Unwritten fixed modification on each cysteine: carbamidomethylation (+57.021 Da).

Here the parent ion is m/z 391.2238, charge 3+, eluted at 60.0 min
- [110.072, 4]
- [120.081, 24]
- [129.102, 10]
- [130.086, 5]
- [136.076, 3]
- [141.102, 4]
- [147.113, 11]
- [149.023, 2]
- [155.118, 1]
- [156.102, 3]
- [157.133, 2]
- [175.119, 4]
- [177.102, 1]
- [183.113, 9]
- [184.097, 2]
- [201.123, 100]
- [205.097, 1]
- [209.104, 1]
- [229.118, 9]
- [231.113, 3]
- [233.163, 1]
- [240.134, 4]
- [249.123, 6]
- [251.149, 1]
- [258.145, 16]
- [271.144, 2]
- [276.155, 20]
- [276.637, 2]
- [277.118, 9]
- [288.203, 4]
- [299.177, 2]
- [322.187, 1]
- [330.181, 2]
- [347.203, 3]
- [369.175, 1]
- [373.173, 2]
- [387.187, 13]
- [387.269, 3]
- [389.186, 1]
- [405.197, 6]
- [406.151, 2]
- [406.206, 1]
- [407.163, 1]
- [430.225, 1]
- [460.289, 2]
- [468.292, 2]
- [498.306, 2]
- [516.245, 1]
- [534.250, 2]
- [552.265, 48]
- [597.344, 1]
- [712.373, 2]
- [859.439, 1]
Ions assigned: 175.12 is y1, 347.20 is y3, 597.34 is y5, 299.18 is y5²⁺, 859.44 is y7, 430.23 is y7²⁺, 460.29 is b4, 712.37 is b6, 330.18 is y3-NH3, 183.11 is b2-NH3, 110.07 is imm(H), 120.08 is imm(F)
Rank 1: KALFDHLTAR, probability 0.90
Elemental formula: C53H86N16O14; Monoisotopic mass: 1170.6509 Da; Precursor error: -1.2 ppm; Cleavages seen: 6 of 9; From protein: Lysophospholipase D GDPD1 (Gdpd1, Q9CRY7); Location: 262-271; Protein's organism: Mus musculus; Order not shown by the fragments: K1-L3, T8-A9

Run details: This one is from Mus musculus. Sample details: genotype: wild type; material: lung; extract: integral membrane fraction (carbonate-extracted); time: adult. Proteins were digested with trypsin.